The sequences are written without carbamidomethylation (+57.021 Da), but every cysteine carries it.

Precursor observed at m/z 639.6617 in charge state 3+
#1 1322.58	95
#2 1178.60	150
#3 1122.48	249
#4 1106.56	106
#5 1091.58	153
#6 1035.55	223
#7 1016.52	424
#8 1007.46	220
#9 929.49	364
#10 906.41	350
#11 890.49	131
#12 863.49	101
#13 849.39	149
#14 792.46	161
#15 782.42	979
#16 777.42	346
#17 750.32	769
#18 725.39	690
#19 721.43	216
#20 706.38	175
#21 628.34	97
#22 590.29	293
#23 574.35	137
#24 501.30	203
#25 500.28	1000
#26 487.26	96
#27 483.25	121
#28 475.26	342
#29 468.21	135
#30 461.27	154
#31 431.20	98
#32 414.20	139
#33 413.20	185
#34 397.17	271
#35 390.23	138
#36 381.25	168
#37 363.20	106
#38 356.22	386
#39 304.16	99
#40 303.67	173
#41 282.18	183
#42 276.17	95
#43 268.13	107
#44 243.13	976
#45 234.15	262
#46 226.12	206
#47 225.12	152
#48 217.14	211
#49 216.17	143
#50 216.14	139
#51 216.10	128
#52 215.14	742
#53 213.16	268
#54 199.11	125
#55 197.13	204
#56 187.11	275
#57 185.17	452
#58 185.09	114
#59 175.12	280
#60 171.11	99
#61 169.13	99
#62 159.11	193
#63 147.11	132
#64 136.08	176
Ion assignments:
y1 175.12
y2 276.17
y4 475.26
y5 590.29
y6 750.32
y7 849.39
y8 906.41
y9 1007.46
y10 1122.48
b2 213.16
b3-H2O 282.18
b4-H2O 381.25
a2 185.17
int PSID 413.20
Peptide: VISVVPSIDTGVCDAQTR
Posterior probability: 0.99
PTMs: only the fixed ones
Elemental formula: C80H137N23O29S
Monoisotopic mass: 1915.9673 Da
Explained intensity: 25%
Species: Streptococcus mutans
Precursor neutral mass: 1915.963 Da
Likely interfering peptide: IEIMPTSQSFGPQPVER (3+), giving b2 243.13, y2 304.16, b3 356.22, b4 487.26, y4 500.28, y5 628.34, y6 725.39, y7 782.42, y8 929.49, y9 1016.52

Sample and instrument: The analysed material came from Streptococcus mutans serotype C. Streptococcus mutans wild type and deletion mutants of sortase A and the 4'-phosphopantetheinyl transferase Sfp were compared. These runs are the proteomes of cytoplasmic membrane preparations from each strain. The design tests how the gene deletions change the membrane proteome. Sample conditions: material: cytoplasmic membrane; medium: Terleckyj defined medium; genotype: wild type. Enzymatic digestion was performed using trypsin. Data were collected on Q Exactive HF.